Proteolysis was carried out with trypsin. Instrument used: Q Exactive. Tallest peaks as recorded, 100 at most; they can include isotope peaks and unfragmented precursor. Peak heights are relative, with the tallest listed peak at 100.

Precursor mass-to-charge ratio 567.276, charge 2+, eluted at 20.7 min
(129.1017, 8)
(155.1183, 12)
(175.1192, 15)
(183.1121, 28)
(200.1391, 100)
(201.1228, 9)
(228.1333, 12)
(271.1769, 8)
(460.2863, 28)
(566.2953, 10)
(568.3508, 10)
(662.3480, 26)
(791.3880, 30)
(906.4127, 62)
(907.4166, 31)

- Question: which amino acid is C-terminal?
  Arginine, R.

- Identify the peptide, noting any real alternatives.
  NLDESDTALR
Confidence: 0.99
Could also be: none found

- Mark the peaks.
  - a2, 200.1391
- y8, 906.4127
- y8 13C, 907.4166
- y7, 791.3880
- y4, 460.2863
- y6, 662.3480
- y1, 175.1192
- b2, 228.1333
- y2-NH3, 271.1769